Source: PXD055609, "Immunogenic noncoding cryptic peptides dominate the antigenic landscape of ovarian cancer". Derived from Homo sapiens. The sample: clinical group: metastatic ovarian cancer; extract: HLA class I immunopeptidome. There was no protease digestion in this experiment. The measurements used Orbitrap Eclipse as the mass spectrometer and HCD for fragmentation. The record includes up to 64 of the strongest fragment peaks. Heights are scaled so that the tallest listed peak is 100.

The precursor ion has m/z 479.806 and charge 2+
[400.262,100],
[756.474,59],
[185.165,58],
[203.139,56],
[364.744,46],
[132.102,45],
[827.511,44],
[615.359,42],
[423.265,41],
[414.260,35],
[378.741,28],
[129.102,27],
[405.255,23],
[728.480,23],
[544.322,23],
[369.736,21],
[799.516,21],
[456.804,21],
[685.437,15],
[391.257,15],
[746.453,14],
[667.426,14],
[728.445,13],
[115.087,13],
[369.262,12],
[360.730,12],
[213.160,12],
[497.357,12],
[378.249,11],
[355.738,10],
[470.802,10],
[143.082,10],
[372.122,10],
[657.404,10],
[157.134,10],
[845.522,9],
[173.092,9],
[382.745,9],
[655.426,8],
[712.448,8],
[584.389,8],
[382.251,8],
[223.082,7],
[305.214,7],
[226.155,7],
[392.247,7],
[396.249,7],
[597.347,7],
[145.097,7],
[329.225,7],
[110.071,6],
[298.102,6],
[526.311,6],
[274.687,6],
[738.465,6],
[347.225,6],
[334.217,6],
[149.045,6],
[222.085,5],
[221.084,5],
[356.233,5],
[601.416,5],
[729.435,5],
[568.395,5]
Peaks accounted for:
756.474 b(7)
185.165 a(2)
203.139 y(2)
132.102 y(1)
827.511 b(8)
414.260 b(8)(2+)
378.741 b(7)(2+)
405.255 b(8)-H2O(2+)
728.480 a(7)
369.736 b(7)-H2O(2+)
799.516 a(8)
685.437 b(6)
746.453 y(7)
667.426 b(6)-H2O
728.445 y(7)-H2O
115.087 int. AA-CO
369.262 b(3)
213.160 b(2)
497.357 b(4)
470.802 precursor-H2O(2+)
143.082 int. AA
173.092 int. TA
584.389 b(5)
145.097 int. TA-CO
738.465 b(7)-H2O
334.217 b(6)-H2O(2+)
Likeliest peptide: VIRKSTAAL
Probability: 0.98
Share of listed intensity explained: 52%; Bond coverage: 7 of 8; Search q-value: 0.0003; Species: Homo sapiens; Precursor neutral mass: 957.597 Da; Order not shown by the fragments: V1-I2